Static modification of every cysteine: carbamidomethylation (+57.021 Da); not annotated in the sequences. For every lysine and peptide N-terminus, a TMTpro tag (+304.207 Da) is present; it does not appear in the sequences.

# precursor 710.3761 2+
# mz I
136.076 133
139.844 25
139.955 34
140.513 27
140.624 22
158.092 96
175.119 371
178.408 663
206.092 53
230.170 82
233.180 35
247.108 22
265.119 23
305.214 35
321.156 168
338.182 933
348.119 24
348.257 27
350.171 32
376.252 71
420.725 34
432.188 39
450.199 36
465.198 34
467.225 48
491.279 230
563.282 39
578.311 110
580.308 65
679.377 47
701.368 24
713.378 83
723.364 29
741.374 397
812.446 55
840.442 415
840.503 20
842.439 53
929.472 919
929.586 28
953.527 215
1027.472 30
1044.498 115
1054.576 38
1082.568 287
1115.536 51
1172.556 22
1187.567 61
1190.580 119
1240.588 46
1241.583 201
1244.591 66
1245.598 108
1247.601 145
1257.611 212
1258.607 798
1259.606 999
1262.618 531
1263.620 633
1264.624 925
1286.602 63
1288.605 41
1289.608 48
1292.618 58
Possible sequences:
1. ADSYVLEYR, 99%
PTMs: only the fixed ones | Mass error: +0.7 ppm | Share of listed intensity explained: 45% | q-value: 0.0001 | Protein's organism: Homo sapiens | Neutral mass: 1418.738 Da | Order not fixed by the main ion series: none
Peak identities: 136.076: imm(Y), 158.092: y1-NH3+, 175.119: y1+, 305.214: tag ion, 321.156: y2-NH3+, 338.182: y2+, 348.257: a1+, 350.171: internal SYV, 376.252: b1+, 450.199: y3-NH3+, 465.198: internal DSYV, 467.225: y3+, 491.279: b2+, 563.282: y4-NH3+, 578.311: b3+, 580.308: y4+, 679.377: y5+, 701.368: precursor-H2O++, 713.378: a4+, 723.364: b4-H2O+, 741.374: b4+, 812.446: a5+, 840.442: b5+, 842.439: y6+, 929.472: y7+, 953.527: b6+, 1027.472: y8-NH3+, 1044.498: y8+, 1054.576: a7+, 1082.568: b7+

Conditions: The sample is from Homo sapiens. The peptides come from proteins digested with trypsin. Spectra were recorded on Orbitrap Fusion Lumos using HCD fragmentation.